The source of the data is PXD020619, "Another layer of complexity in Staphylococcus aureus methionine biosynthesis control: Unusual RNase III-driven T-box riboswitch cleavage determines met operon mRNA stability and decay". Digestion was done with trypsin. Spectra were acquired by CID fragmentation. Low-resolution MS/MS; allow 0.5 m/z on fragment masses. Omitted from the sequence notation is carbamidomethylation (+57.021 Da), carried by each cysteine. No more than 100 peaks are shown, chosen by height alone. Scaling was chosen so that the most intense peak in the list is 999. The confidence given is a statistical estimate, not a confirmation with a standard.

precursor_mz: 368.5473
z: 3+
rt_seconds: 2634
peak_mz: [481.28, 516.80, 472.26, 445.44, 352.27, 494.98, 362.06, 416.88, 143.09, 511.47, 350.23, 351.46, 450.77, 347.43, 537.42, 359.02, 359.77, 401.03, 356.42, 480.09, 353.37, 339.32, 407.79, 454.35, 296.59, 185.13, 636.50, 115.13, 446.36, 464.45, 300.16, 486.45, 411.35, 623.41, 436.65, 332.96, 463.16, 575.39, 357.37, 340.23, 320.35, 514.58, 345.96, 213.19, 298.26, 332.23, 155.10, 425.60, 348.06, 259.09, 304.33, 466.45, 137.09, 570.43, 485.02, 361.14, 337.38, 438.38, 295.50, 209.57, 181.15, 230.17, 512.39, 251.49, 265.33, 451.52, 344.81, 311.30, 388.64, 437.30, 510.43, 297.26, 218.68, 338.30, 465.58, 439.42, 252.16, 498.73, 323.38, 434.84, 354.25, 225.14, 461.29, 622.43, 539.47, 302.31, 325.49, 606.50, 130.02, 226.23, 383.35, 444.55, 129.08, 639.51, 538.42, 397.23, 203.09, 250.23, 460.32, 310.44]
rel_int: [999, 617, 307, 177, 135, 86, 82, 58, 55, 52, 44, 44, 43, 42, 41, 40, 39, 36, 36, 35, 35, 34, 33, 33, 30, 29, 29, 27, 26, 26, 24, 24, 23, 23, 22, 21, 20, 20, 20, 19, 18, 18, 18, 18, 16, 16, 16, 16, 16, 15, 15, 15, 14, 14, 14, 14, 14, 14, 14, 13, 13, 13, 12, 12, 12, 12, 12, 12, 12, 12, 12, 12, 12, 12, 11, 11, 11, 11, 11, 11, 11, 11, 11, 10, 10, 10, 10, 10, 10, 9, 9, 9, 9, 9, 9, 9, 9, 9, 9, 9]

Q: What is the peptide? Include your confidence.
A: AAEELK[+8.0142]DIAK[+8.0142]
Posterior probability: 99%
Alternatives: none found

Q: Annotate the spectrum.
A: 115.13 = a2 | 143.09 = b2 | 339.32 = y3 | 352.27 = y6++ | 416.88 = y7++ | 454.35 = y4 | 472.26 = y8-H2O++ | 481.28 = y8++ | 516.80 = y9++

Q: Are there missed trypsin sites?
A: None.

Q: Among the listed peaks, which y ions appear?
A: y3, y4, y6, y7, y8 and y9.

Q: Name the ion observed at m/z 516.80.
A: m/z 516.80 is identified as y9++, representing the last 9 residues (AEELKDIAK), charge 2+.

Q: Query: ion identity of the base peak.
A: The ion observed at m/z 481.28 is y8++. It represents the last 8 residues (EELKDIAK), charge 2+.